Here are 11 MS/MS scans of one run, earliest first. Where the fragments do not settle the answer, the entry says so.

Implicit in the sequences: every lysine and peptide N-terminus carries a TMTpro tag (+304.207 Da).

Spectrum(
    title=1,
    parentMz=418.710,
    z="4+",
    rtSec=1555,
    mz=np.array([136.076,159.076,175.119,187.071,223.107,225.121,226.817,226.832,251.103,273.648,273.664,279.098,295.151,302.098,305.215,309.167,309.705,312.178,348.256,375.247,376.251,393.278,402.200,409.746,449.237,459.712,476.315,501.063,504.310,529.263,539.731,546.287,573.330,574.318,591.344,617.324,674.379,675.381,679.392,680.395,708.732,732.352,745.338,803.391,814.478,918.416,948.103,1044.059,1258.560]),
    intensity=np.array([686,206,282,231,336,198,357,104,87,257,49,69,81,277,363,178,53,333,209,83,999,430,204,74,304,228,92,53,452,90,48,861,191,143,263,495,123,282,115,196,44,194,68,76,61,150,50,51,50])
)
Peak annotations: 136.076 = imm. Y, 159.076 = DA-CO internal, 175.119 = y(1), 187.071 = DA internal, 223.107 = SY-CO internal, 225.121 = y(3)++, 251.103 = SY internal, 273.648 = y(4)++, 279.098 = YD internal, 295.151 = y(2)-NH3, 302.098 = DAD internal, 305.215 = tag ion, 309.167 = y(5)++, 312.178 = y(2), 348.256 = a(1), 376.251 = b(1), 402.200 = y(7)++, 449.237 = y(3), 459.712 = y(8)++, 476.315 = a(2), 504.310 = b(2), 529.263 = y(4)-NH3, 546.287 = y(4), 573.330 = b(3)-H2O, 574.318 = b(3)-NH3, 591.344 = b(3), 617.324 = y(5), 732.352 = y(6), 803.391 = y(7), 918.416 = y(8)
Sequence: AQSYDADAPHHR [almost certain, 99%]

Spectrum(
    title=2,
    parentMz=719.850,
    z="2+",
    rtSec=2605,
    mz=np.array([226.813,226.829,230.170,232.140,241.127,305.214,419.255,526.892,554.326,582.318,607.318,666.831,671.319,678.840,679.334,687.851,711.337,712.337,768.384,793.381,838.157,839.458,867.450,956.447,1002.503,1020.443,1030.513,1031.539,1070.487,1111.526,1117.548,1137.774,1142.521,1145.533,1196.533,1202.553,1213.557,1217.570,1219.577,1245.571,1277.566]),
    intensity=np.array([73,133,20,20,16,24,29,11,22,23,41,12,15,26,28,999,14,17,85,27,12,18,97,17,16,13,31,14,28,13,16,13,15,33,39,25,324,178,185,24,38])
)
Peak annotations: 305.214 = tag ion, 419.255 = b(1), 554.326 = a(2), 582.318 = b(2), 607.318 = y(5)-CH4SO, 671.319 = y(5), 687.851 = parent-CH4SO++, 711.337 = parent-NH3++, 768.384 = b(4), 793.381 = y(7)-CH4SO, 839.458 = a(5), 867.450 = b(5), 956.447 = y(8)-CH4SO, 1020.443 = y(8), 1030.513 = b(6), 1117.548 = b(7)
Sequence: NYGEVYSM(ox)R [highly likely, 90%]

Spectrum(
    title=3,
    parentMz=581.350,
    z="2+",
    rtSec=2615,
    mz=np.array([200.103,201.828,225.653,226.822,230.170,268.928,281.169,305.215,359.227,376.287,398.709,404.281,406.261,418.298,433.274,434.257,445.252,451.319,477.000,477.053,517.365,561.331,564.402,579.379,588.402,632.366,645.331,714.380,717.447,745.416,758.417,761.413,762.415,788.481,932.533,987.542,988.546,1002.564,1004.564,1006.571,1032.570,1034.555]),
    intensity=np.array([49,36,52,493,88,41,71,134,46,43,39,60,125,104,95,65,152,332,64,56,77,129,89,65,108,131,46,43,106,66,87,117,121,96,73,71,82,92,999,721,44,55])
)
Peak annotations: 305.215 = tag ion, 376.287 = a(1), 404.281 = b(1), 445.252 = y(4), 517.365 = b(2), 588.402 = b(3), 645.331 = y(6), 717.447 = b(4), 758.417 = y(7), 788.481 = b(5)
Sequence: VIAEAQAR [highly likely, 90%]

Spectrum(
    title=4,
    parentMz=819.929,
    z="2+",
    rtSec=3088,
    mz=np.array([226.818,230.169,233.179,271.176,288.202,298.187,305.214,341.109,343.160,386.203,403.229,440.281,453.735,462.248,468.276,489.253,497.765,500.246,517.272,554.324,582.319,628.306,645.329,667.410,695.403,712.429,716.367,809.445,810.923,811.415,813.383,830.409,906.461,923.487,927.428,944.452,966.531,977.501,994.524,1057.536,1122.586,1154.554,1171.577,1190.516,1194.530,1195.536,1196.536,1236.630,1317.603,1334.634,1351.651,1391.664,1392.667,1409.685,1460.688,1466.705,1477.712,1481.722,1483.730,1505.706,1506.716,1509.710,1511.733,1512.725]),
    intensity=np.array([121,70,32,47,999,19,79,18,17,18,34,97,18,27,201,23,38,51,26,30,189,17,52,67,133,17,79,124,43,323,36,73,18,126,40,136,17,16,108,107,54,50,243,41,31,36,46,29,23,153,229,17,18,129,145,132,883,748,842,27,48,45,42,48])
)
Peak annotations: 271.176 = y(2)-NH3, 288.202 = y(2), 305.214 = tag ion, 343.160 = NDL internal, 386.203 = y(3)-NH3, 403.229 = y(3), 440.281 = a(1), 468.276 = b(1), 500.246 = y(4)-NH3, 517.272 = y(4), 554.324 = a(2), 582.319 = b(2), 628.306 = y(5)-NH3, 645.329 = y(5), 667.410 = a(3), 695.403 = b(3), 716.367 = y(6), 809.445 = b(4), 810.923 = parent-H2O++, 811.415 = parent-NH3++, 813.383 = y(7)-NH3, 830.409 = y(7), 906.461 = b(5)-NH3, 923.487 = b(5), 927.428 = y(8)-NH3, 944.452 = y(8), 966.531 = a(6), 977.501 = b(6)-NH3, 994.524 = b(6), 1057.536 = y(9), 1122.586 = b(7), 1154.554 = y(10)-NH3, 1171.577 = y(10), 1236.630 = b(8), 1334.634 = b(9)-NH3, 1351.651 = b(9)
Sequence: YNLNNAQNDLR [almost certain, 99%]

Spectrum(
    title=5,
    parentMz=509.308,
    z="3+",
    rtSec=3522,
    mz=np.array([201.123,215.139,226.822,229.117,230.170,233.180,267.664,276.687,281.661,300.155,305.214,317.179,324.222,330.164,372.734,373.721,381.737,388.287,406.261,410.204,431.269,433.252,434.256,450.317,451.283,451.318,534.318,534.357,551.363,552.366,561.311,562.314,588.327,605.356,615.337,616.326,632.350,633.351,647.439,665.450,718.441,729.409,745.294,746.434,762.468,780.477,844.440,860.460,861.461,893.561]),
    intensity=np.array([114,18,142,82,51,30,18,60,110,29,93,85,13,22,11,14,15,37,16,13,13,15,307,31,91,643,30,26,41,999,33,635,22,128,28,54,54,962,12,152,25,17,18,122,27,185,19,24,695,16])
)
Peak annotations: 201.123 = LD-CO internal, 215.139 = IT internal, 229.117 = LD internal, 276.687 = y(2)++, 300.155 = ALD internal, 305.214 = tag ion, 324.222 = y(3)-H2O++, 330.164 = DIT internal, 381.737 = y(4)-H2O++, 406.261 = a(1), 434.256 = b(1), 451.318 = y(1), 534.318 = a(2), 534.357 = y(2)-H2O, 552.366 = y(2), 562.314 = b(2), 605.356 = a(3), 615.337 = b(3)-H2O, 616.326 = b(3)-NH3, 633.351 = b(3), 647.439 = y(3)-H2O, 665.450 = y(3), 718.441 = a(4), 729.409 = b(4)-NH3, 746.434 = b(4), 762.468 = y(4)-H2O, 780.477 = y(4), 844.440 = b(5)-NH3, 861.461 = b(5), 893.561 = y(5)
Sequence: EQALDITK [about even, 50%] / EQALDLTK [about even, 50%]
Leucine and isoleucine cannot be told apart here.

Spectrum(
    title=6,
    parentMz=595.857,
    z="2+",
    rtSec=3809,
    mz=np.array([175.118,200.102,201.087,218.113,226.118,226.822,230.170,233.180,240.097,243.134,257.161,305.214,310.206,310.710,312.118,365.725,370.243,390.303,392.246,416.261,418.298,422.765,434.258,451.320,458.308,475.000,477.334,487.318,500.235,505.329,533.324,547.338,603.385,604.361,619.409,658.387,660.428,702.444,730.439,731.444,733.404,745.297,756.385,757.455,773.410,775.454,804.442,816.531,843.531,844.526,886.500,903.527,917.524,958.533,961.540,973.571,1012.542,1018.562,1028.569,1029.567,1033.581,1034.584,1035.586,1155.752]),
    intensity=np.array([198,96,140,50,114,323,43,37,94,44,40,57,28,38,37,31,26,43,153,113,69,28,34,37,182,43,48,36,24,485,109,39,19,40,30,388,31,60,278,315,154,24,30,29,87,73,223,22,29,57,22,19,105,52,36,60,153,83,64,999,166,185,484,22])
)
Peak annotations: 175.118 = y(1), 257.161 = y(2)-NH3, 305.214 = tag ion, 370.243 = y(3)-NH3, 390.303 = a(1), 418.298 = b(1), 458.308 = y(4), 505.329 = a(2), 533.324 = b(2), 604.361 = b(3), 658.387 = y(6), 733.404 = b(4), 756.385 = y(7)-NH3, 773.410 = y(7), 804.442 = b(5), 917.524 = b(6)
Sequence: IDAEALVR [almost certain, 99%]

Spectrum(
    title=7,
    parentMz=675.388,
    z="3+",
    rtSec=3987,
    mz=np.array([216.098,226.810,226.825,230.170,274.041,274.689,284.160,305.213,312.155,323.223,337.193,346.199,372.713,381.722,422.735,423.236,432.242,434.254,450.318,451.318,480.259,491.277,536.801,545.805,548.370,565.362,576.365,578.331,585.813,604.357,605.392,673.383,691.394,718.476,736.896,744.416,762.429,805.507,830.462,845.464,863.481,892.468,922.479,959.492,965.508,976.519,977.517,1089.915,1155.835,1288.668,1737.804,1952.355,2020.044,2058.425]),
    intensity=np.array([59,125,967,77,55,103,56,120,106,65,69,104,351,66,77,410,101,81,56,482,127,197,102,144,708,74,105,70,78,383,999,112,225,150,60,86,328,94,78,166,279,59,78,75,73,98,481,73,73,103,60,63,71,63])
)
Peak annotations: 216.098 = TN internal, 274.689 = y(2)++, 305.213 = tag ion, 451.318 = y(1), 491.277 = b(2), 548.370 = y(2), 576.365 = a(3), 604.357 = b(3), 605.392 = y(3), 673.383 = b(4)-H2O, 691.394 = b(4), 718.476 = y(4), 744.416 = b(5)-H2O, 762.429 = b(5), 805.507 = y(5), 845.464 = b(6)-H2O, 863.481 = b(6), 977.517 = b(7), 1288.668 = b(10)-H2O
Sequence: GEISATNIESIGPK [almost certain, 99%]

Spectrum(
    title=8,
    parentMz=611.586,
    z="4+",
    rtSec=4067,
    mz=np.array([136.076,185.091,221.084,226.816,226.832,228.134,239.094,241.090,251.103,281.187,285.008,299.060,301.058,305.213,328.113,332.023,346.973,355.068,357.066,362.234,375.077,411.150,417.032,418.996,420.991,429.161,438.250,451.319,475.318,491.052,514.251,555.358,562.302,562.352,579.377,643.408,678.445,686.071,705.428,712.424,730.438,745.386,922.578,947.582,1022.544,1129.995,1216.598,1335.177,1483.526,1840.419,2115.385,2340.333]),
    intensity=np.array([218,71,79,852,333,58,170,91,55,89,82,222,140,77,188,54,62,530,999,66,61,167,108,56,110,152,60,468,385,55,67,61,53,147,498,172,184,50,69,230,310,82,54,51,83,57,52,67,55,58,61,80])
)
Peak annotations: 136.076 = imm. Y, 305.213 = tag ion, 328.113 = PDD internal, 362.234 = b(1), 429.161 = TPDD internal, 451.319 = y(1), 475.318 = b(2), 562.352 = y(2)-NH3, 579.377 = y(2), 643.408 = b(4), 678.445 = y(3), 712.424 = b(5)-H2O, 730.438 = b(5), 1022.544 = b(7)
Sequence: GLPASYETTPDDTLVQK [almost certain, 99%]

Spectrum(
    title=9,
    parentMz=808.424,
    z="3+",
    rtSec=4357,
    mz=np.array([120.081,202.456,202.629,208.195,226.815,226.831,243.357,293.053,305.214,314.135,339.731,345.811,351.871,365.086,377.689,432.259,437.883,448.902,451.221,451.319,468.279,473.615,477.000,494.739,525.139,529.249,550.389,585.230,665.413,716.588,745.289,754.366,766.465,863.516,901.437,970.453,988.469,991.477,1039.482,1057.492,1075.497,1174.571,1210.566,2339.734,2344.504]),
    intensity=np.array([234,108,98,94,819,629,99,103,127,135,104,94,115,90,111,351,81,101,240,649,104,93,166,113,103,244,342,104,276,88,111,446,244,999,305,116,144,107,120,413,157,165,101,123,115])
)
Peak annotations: 120.081 = imm. F, 305.214 = tag ion, 314.135 = PTD internal, 432.259 = y(5)++, 451.319 = y(1), 468.279 = b(1), 550.389 = y(2), 665.413 = y(3), 754.366 = b(4), 766.465 = y(4), 863.516 = y(5), 901.437 = b(5), 970.453 = b(6)-H2O, 988.469 = b(6), 1057.492 = b(7)-H2O, 1075.497 = b(7), 1174.571 = b(8)
Sequence: YNDGFSSVGESLPTDVK [almost certain, 99%]

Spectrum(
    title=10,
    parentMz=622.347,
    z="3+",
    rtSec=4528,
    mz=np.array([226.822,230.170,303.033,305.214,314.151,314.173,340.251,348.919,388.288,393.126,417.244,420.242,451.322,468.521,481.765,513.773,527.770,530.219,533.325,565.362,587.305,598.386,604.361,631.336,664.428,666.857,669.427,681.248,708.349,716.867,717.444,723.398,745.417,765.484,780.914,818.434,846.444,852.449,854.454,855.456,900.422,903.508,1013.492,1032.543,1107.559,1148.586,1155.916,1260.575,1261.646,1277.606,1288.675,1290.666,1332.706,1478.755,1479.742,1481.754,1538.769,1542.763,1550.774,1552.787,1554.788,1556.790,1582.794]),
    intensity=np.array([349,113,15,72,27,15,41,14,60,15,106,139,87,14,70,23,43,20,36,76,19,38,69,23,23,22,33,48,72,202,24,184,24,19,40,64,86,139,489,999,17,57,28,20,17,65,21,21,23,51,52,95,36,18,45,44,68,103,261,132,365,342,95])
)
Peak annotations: 305.214 = tag ion, 420.242 = b(1), 451.322 = y(1), 533.325 = b(2), 598.386 = y(2), 604.361 = b(3), 631.336 = y(8)++, 666.857 = y(9)++, 723.398 = y(10)++, 1148.586 = b(8)-H2O, 1332.706 = y(9)
Sequence: DLAPNTSYTFK [highly likely, 90%]

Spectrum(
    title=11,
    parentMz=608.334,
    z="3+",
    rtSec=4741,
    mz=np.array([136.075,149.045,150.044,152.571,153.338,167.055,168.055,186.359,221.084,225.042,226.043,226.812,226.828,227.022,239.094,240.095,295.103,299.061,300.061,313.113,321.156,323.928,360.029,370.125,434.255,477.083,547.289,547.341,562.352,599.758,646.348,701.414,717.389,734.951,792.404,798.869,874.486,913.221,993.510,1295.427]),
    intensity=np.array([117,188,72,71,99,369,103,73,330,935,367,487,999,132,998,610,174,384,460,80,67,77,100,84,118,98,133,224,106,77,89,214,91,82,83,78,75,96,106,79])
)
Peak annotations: 136.075 = imm. Y, 434.255 = b(1), 547.289 = y(5), 547.341 = b(2), 646.348 = y(6), 701.414 = b(4), 717.389 = y(7), 993.510 = b(6)
Sequence: EIPGYELAVGDLSR [highly likely, 90%]

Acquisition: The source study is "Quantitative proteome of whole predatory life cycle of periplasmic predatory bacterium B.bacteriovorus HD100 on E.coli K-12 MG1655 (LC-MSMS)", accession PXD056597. The analysed material came from Bdellovibrio bacteriovorus HD100. Sample details: strain: HD100 and K-12 MG1655; material: cell pellet; genotype: wild type; medium: Ca/HEPES buffer. Protease: trypsin. Instrument: Orbitrap Fusion Lumos.